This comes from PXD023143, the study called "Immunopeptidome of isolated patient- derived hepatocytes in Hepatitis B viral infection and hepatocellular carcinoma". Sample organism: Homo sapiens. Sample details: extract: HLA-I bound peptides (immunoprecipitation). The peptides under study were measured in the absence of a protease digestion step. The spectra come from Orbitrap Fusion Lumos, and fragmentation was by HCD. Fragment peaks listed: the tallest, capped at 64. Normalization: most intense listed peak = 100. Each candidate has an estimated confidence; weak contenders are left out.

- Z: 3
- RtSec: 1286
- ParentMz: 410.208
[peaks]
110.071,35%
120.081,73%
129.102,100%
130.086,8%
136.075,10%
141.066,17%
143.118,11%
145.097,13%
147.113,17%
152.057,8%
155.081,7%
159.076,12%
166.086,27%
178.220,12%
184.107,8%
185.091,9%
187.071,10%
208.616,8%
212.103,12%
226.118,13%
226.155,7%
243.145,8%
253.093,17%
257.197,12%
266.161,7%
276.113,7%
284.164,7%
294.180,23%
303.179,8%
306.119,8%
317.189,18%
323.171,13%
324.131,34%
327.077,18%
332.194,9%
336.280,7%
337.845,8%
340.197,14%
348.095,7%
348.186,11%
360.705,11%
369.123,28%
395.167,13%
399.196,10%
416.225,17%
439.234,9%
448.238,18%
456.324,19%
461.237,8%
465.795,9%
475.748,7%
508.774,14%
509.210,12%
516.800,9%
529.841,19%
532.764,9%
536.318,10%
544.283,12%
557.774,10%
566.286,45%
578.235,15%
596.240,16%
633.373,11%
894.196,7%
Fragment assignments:
166.086 y1
294.180 y2
536.318 y4
633.373 y5
317.189 y5++
360.705 y6++
348.186 y9+++
187.071 b2
324.131 b3
395.167 b4
509.210 b5
596.240 b6
306.119 b3-H2O
578.235 b6-H2O
159.076 a2
340.197 int. PNK
110.071 imm. H
120.081 imm. F
Assignment: ADHANSPNKKF (prob. 99%)
Calculated monoisotopic mass: 1227.5996 Da
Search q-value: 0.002
Protein: Trifunctional enzyme subunit alpha, mitochondrial (HADHA, P40939)
Residues: 751-761
Organism: Homo sapiens
Stretches of unproven order: A1-D2, N8-K9